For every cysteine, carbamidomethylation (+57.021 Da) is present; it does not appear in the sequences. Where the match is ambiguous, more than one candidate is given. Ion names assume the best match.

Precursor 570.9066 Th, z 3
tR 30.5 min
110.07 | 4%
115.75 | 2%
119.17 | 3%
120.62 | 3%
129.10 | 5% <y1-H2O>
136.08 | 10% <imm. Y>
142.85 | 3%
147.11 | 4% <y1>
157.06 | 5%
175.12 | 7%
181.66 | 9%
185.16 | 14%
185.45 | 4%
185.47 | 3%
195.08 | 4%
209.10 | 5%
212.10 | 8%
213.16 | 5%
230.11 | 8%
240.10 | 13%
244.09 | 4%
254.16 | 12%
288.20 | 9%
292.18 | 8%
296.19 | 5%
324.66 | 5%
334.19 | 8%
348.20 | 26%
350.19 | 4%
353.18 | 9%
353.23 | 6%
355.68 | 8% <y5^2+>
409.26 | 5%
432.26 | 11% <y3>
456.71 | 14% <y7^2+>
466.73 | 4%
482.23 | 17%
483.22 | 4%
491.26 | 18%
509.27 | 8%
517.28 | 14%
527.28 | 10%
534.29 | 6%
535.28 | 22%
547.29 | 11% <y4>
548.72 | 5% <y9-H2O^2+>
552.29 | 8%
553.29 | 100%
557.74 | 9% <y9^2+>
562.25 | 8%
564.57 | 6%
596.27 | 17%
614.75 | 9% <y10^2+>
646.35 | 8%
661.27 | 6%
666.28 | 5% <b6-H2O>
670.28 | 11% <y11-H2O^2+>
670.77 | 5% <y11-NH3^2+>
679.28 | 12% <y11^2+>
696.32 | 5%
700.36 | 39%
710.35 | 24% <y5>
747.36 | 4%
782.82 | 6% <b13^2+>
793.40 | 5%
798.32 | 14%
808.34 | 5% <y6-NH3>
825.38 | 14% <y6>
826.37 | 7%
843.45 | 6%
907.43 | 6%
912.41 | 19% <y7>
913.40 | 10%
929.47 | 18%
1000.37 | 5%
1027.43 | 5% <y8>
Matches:
1. [Gln->pyro-Glu]-QEIENSDSDYDREK | 99%
Mods: cyclisation to pyroglutamate on the N-terminus
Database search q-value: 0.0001
Observed mass: 1709.698 Da

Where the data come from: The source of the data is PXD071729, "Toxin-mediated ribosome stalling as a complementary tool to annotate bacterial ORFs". Species sampled: Mycobacterium tuberculosis H37Rv. The enzyme used for digestion was trypsin. Analysis was carried out on Orbitrap Eclipse.